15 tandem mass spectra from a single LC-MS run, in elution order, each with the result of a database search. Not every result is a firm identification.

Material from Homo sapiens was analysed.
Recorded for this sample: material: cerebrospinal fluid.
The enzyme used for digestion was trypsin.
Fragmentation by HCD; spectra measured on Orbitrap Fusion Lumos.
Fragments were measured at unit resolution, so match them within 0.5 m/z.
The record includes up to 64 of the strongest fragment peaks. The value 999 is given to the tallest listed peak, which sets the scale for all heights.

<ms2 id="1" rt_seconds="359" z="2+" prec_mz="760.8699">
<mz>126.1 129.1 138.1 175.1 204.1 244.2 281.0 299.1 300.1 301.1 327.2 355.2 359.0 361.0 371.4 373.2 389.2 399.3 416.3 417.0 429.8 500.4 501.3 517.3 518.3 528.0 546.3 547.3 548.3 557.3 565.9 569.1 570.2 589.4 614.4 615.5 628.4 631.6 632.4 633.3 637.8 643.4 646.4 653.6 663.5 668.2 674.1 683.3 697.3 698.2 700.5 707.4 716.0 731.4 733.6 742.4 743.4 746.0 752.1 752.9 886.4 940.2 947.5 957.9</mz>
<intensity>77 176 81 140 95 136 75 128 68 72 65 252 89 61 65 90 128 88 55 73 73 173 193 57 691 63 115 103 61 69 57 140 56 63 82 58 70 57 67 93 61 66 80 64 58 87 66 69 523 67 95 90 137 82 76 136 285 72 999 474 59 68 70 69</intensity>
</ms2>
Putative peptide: QRESSQEQ(+0.98)SSVVR [favoured, 65%] / QRESSQ(+0.98)EQSSVVR [outside chance, 15%]
Fragment matches, taking the likeliest candidate:
parent-H2O 2+	752.1
y12 2+	697.3
y3-H2O	355.2
b4	501.3
y1	175.1
y5	547.3
y3	373.2

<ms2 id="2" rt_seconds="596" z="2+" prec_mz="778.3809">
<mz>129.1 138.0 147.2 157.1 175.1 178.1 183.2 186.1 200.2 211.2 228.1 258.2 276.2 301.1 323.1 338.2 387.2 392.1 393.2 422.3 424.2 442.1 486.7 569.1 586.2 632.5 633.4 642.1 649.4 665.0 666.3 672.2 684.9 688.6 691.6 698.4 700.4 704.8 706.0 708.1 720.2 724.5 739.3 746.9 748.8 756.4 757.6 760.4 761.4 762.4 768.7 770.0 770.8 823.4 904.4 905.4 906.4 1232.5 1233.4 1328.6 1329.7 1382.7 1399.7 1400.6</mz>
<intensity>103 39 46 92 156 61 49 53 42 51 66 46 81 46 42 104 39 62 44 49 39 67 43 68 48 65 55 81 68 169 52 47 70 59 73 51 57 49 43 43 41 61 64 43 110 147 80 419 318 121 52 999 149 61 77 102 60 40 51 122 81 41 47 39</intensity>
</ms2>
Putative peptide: RAPWCHTTNSQVR [uncertain, 55%]
Fragment matches:
y11 2+	665.0
y1	175.1
y11	1328.6
a1	129.1
y1-H2O	157.1
y11 13C	1329.7
b11 2+	642.1
b2	228.1
y12 2+	700.4
b2-NH3	211.2
y12	1399.7
a2	200.2
y12-NH3	1382.7
y12 13C	1400.6

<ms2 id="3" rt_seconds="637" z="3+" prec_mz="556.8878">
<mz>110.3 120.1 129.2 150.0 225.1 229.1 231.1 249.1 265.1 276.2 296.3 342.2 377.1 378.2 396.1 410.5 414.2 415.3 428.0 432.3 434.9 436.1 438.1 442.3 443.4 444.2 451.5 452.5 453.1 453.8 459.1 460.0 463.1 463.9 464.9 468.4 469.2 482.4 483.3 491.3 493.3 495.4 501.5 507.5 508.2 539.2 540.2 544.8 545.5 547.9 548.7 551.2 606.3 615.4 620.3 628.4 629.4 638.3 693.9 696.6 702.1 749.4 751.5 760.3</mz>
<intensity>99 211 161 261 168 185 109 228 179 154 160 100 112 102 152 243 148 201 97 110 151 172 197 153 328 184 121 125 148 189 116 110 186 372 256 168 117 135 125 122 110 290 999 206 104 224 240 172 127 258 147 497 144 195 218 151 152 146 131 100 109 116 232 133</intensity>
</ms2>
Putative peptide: EFHSHEFHSHEDM [secure, 99%]
Order not shown by the fragments: E1-H3, S4-E11
Fragment matches:
b4 or b12-H2O 3+	501.5
parent-H2O 3+	551.2
y1	150.0
a2	249.1
b5-H2O	620.3
imm F	120.1
y2	265.1
y10 2+	628.4
b3	414.2
b5 or b10 2+	638.3
b12 2+	760.3
imm H	110.3

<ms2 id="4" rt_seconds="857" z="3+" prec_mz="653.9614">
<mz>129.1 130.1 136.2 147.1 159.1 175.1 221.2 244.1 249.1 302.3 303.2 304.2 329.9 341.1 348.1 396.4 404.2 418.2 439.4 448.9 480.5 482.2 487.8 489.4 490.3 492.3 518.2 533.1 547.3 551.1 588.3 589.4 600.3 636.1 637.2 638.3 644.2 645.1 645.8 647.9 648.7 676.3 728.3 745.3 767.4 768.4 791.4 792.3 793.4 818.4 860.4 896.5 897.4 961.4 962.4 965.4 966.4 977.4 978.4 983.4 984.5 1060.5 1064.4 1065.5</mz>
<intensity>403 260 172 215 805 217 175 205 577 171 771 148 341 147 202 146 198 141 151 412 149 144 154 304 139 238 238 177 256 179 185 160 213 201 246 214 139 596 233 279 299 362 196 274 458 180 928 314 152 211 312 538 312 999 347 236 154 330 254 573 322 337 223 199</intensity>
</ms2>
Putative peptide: APRPQ(+0.98)SEESWDEEDKR [probable, 95%]
Order not shown by the fragments: A1-R3, P4-Q5, S6-E7
Fragment matches:
y6	791.4
imm W	159.1
y2	303.2
b9	983.4
y14 2+ or b8	896.5
b7	767.4
b8 2+	448.9
y5	676.3
y7	977.4
b9 13C	984.5
y6 13C	792.3
y7 2+	489.4
parent-H2O 3+	647.9
y4	547.3
y7 13C	978.4
b9 2+	492.3
b9-H2O	965.4
y8	1064.4
y1	175.1
y13 2+	818.4
b4-H2O	404.2
b7 13C	768.4
b5	551.1
y8 2+	533.1
b9-H2O 13C	966.4
y3	418.2

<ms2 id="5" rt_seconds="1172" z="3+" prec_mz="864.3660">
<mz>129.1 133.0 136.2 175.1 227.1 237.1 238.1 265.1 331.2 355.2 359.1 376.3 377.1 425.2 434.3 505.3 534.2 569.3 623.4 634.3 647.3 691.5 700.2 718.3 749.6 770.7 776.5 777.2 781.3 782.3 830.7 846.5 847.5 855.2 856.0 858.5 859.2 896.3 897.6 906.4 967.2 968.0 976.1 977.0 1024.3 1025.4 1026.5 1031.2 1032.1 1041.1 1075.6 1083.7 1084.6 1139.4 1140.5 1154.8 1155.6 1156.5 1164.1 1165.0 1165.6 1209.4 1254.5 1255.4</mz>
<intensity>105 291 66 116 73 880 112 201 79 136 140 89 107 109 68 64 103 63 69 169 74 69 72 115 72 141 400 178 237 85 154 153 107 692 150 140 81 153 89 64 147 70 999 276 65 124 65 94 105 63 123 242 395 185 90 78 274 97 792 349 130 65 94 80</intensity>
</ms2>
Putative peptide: TYC(+57.02)SEPEKVDKDNEDFQ(+0.98)ESNR [probable, 90%] / TYC(+57.02)SEPEKVDKDNEDFQESN(+0.98)R [outside chance, 5%]
Order not shown by the fragments: S4-E5, P6-E7, K8-V9, S19-N20
Fragment matches, taking the likeliest candidate:
y16 2+	976.1
a2	237.1
y19 2+	1164.1
y19 3+	776.5
y6	781.3
b2	265.1
y9	1139.4
y5	634.3
y20 3+	830.7
y7	896.3
parent-H2O 3+	858.5
y3-NH3	359.1
y8	1025.4
y1	175.1
b3	425.2
y10	1254.5
y9 13C	1140.5
y3	376.3
y6 13C	782.3
y10 13C	1255.4
y12 2+	749.6
b7 2+	434.3
imm Y	136.2
y8 13C	1026.5
b10	1209.4
y4	505.3

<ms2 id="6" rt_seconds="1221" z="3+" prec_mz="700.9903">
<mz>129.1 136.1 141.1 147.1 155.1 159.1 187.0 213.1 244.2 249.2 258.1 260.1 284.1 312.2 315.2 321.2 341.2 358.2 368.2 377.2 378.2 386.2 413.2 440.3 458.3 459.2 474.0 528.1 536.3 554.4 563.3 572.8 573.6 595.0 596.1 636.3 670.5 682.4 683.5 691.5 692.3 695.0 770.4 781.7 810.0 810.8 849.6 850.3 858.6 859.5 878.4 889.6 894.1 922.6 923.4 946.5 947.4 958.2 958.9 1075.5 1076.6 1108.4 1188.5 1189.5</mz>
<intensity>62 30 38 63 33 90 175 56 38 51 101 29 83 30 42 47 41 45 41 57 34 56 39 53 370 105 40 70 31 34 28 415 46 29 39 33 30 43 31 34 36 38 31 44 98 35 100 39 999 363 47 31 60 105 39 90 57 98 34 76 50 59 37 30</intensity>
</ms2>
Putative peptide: GEAGAPGEEDIQ(+0.98)GPTKADTEK [probable, 95%]
Order not shown by the fragments: G1-E2, G7-D10, P14-T15, A17-D18, T19-E20
Fragment matches:
y16 2+	858.6
y16 3+	572.8
b2	187.0
y18 2+	922.6
b3	258.1
y16-H2O 2+	849.6
y19 2+	958.2
y15 2+	810.0
y9	946.5
a2	159.1
y10	1075.5
y1	147.1
y1-H2O	129.1
y17 2+	894.1
y9 13C	947.4
y3	377.2
b5	386.2
y10 13C	1076.6
b4	315.2
b5-H2O	368.2
y11	1188.5
y6	691.5
y8	889.6
y11 13C	1189.5
y11 2+	595.0
y5	563.3

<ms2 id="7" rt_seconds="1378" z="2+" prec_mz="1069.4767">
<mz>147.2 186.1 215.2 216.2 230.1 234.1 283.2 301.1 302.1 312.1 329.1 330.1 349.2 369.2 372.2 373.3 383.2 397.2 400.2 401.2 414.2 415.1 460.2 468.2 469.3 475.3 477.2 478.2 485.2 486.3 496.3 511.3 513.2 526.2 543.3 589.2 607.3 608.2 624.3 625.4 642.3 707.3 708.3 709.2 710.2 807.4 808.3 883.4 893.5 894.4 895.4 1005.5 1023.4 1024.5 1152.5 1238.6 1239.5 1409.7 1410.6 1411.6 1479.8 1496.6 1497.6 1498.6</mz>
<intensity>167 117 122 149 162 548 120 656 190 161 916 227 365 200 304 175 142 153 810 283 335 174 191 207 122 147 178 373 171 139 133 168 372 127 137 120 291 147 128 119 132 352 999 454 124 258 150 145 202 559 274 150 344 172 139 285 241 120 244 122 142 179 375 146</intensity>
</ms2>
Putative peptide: VDNALQ(+0.98)SGNSQESVTEQ(+0.98)DSK [favoured, 65%] / VDNALQSGNSQ(+0.98)ESVTEQ(+0.98)DSK [outside chance, 25%] / VDNALQSGNSQESVTEQ(+0.98)DSK isolated at M+1 [outside chance, 5%] / VDNALQSGN(+0.98)SQESVTEQ(+0.98)DSK [outside chance, 5%]
Fragment matches, taking the likeliest candidate:
y6	708.3
b3	329.1
b4	400.2
a3	301.1
y8	894.4
y2	234.1
y6 13C	709.2
y4	478.2
b5	513.2
y3	349.2
y9	1023.4
a4	372.2
y5	607.3
y11	1238.6
b4 13C	401.2
y8 13C	895.4
y7	807.4
y11 13C	1239.5
y4-H2O	460.2
y14	1496.6
y9 13C	1024.5
a5	485.2
y1	147.2
b3-NH3	312.1
y9-H2O	1005.5
y7 13C	808.3
y2-H2O	216.2
y5 13C	608.2
b9-NH3	883.4
b4-NH3	383.2
b5-NH3	496.3
b6	642.3
b6-H2O	624.3
b2	215.2
y5-H2O	589.2
y13	1409.7

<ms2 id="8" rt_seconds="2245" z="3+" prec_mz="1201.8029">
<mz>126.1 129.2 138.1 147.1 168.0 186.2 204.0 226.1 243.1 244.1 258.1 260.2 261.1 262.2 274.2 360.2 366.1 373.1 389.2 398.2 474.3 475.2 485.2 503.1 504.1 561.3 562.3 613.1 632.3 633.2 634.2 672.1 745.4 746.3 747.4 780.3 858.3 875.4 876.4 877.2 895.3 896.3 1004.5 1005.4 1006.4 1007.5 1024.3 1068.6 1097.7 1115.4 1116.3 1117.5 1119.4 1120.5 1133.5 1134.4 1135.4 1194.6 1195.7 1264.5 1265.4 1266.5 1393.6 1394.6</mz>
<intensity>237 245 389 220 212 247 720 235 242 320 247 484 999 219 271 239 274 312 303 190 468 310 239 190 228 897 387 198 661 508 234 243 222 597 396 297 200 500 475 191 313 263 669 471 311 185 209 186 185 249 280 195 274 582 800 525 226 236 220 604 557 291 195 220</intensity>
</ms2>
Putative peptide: MQEDEFDQ(+0.98)GNQEQEDNSNAEMEEENASNVNK [outside chance, 30%] / MQEDEFDQGNQEQEDNSNAEMEEEN(+0.98)ASNVNK [outside chance, 15%] / MQEDEFDQGNQ(+0.98)EQEDNSNAEMEEENASNVNK [outside chance, 10%] / MQEDEFDQGNQEQ(+0.98)EDNSNAEMEEENASNVNK [outside chance, 10%]
Fragment matches, taking the likeliest candidate:
y2	261.1
y5	561.3
y10	1133.5
y9	1004.5
y6	632.3
y11	1264.5
y7	746.3
y11 13C	1265.4
y10 13C	1134.4
y8	875.4
b2	260.2
y9 13C	1005.4
y4	474.3
y5 13C	562.3
b7	895.3
b3	389.2
b6	780.3
y10-NH3	1116.3
y2-H2O	243.1
y3	360.2
b4	504.1
y1	147.1
b8	1024.3
y8-NH3	858.3
y12	1393.6
y10-NH3 13C	1117.5

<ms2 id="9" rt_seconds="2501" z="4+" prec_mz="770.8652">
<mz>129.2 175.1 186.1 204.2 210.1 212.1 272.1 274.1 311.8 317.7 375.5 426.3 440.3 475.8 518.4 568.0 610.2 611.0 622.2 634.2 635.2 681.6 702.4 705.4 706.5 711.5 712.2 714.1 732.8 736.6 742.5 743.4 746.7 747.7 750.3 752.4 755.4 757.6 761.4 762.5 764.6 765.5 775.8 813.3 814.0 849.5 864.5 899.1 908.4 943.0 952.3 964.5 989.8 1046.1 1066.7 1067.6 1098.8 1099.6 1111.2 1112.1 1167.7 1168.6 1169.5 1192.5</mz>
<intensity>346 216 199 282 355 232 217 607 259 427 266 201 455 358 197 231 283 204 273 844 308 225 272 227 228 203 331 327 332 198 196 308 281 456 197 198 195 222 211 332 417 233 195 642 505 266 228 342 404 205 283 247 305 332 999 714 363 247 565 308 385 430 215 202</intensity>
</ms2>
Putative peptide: RHQEAQEACSSQGLILHGSGMLLPCGSDR [probable, 90%]
Order not shown by the fragments: R1-A5, C9-H17, G18-M21, P24-D28
Fragment matches:
y6	634.2
b21 2+	1111.2
b7 2+	440.3
b22 2+	1167.7
b8 2+	475.8
a1	129.2
y6 13C	635.2
b5	622.2
b5 2+	311.8
b18-H2O 2+	964.5
y2-H2O	272.1
y1	175.1
y12	1192.5
b6	750.3

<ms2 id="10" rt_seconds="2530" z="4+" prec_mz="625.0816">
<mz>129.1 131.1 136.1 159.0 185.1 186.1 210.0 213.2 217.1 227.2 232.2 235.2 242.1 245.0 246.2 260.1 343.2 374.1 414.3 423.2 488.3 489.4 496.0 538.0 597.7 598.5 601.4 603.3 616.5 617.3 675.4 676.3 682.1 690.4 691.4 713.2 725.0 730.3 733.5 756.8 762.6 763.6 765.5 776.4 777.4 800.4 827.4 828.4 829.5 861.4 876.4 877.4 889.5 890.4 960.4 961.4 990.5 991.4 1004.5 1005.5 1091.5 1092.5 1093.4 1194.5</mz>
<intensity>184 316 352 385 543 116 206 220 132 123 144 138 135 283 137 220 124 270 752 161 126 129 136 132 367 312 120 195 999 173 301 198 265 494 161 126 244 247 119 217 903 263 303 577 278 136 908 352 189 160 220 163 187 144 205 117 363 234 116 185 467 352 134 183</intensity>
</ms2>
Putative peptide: VILGAHQEVNLEPHVQ(+0.98)EIEVSR [probable, 85%]
Order not shown by the fragments: G4-V9, N10-E12, P13-H14, Q16-E17, V20-R22
Fragment matches:
y20 3+	762.6
y13 2+	776.4
a2	185.1
y19 3+	725.0
b2	213.2
y8	960.4
y5	603.3
y10	1194.5
y7	861.4
y21 3+	800.4
b19 3+	713.2
y3-H2O	343.2
y8 13C	961.4
b18 2+	1004.5

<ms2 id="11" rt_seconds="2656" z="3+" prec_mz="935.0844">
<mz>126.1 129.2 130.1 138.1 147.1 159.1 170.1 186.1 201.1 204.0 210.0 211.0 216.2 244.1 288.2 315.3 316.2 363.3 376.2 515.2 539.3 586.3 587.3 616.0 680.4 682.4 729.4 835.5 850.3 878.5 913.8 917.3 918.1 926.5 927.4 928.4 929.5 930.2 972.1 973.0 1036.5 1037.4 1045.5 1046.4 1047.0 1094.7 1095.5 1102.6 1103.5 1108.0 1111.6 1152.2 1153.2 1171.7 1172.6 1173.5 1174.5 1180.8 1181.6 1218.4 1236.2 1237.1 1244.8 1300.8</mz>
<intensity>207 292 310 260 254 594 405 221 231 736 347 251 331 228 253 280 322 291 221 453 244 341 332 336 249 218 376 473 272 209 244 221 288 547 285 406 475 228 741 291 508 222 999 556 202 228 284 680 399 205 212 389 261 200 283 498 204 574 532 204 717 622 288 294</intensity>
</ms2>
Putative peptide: WQ(+0.98)QGNVFSC(+57.02)SVMHEALHN(+0.98)HYTQK [outside chance, 35%] / WQQGN(+0.98)VFSC(+57.02)SVMHEALHN(+0.98)HYTQK [outside chance, 20%] / WQQ(+0.98)GNVFSC(+57.02)SVMHEALHN(+0.98)HYTQK [outside chance, 20%] / WQQGNVFSC(+57.02)SVMHEALHN(+0.98)HYTQK isolated at M+1 [outside chance, 10%]
Fragment matches, taking the likeliest candidate:
y17 2+	1045.5
y16 2+	972.1
imm W	159.1
y20 2+	1180.8
y7	928.4
y19 2+	1152.2
b2	316.2
y21 2+	1244.8
y2 2+	138.1
y1	147.1
a2	288.2
y4	539.3
y3	376.2
y20-H2O 2+	1171.7

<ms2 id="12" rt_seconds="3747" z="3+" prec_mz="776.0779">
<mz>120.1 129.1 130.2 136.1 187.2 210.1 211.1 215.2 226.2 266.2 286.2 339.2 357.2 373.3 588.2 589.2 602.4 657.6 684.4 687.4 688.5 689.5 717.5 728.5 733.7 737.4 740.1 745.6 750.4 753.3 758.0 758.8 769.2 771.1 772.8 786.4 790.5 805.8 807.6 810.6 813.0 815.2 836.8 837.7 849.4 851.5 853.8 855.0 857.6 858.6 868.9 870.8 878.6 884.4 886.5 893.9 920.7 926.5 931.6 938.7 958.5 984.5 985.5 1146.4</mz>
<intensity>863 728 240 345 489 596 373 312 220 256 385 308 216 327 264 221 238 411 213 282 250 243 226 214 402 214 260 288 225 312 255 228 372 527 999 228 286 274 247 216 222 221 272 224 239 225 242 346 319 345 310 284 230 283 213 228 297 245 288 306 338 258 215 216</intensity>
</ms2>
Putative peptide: TIAALLSPYSYSTTAVVTNPKE [probable, 90%]
Order not shown by the fragments: T1-I2, L5-T13, V17-T18, P20-E22
Fragment matches:
b15 2+	771.1
a2	187.2
b3	286.2
imm Y	136.1
y9	958.5
y3	373.3
y8	857.6
b2	215.2
b18 2+	920.7
y6	687.4
y7	786.4
b4	357.2

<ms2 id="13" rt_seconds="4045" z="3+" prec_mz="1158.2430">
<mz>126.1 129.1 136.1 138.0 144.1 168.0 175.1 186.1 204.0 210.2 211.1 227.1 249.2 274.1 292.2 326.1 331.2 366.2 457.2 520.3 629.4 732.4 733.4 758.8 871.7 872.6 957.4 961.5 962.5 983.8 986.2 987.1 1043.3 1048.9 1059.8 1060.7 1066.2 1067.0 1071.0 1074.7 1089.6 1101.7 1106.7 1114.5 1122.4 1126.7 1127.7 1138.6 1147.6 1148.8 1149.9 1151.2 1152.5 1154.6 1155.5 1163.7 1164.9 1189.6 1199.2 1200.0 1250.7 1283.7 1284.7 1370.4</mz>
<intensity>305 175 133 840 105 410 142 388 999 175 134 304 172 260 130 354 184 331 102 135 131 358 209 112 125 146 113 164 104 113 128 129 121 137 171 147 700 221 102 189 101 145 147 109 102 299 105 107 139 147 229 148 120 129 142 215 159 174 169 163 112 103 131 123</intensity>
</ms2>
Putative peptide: YLPEVMGDGLANQINNPEVEVDITKPDMTIR isolated at M+1 [probable, 85%]
Order not shown by the fragments: Y1-L2, P3-M6, G7-L10, Q13-I14, N15-V21, T24-K25, P26-D27, M28-I30
Fragment matches:
y29 3+	1066.2
y6	732.4
y20 2+	1163.7
y9	1074.7
y10	1189.6
a2	249.2
y21 2+	1199.2
y8	961.5
y19 2+	1106.7
y1	175.1
y4	520.3
imm Y	136.1
y20-H2O 2+	1154.6
y17 2+	986.2
y25 2+	1370.4

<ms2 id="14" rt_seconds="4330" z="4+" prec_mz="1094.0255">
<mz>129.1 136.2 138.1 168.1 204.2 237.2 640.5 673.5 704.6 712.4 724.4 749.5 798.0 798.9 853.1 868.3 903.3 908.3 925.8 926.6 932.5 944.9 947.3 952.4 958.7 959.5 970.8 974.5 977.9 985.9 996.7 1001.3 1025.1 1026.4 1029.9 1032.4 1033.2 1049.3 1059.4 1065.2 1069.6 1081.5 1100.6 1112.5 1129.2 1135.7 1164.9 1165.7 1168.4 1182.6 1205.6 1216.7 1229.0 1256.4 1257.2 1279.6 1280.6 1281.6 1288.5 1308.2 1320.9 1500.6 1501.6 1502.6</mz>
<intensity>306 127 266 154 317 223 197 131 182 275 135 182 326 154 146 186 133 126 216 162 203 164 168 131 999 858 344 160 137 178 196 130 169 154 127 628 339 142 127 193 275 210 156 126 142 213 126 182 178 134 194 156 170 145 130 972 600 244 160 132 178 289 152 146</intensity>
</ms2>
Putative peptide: TYETTLEKCCAAADPHECYAKVFDEFKPLVEEPQNLIK [probable, 90%]
Order not shown by the fragments: T1-D14, P15-E17, C18-F23, D24-K27, P33-K38
Fragment matches:
y24 3+	958.7
y11	1279.6
b27 3+	1032.4
y11 13C	1280.6
y8	970.8
y1-H2O	129.1
b14	1500.6
y6	712.4
y9	1069.6
a2	237.2
b17 2+	932.5
y11 2+	640.5
b22-H2O 2+	1205.6
b23 2+	1288.5
b14 13C	1501.6
y10	1182.6
y8-H2O	952.4
imm Y	136.2

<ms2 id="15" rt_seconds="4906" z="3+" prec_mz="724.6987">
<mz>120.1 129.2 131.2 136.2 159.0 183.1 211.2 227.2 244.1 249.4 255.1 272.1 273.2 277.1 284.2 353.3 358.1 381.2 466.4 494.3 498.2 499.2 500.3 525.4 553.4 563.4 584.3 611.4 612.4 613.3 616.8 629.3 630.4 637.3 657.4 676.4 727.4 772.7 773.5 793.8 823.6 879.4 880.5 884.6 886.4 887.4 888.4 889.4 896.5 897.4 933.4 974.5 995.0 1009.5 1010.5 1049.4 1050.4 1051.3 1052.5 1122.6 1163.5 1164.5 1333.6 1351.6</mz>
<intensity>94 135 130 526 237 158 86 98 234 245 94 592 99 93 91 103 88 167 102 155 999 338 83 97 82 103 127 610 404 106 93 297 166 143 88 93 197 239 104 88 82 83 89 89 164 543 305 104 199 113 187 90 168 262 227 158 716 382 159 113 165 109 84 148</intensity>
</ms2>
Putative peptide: unidentified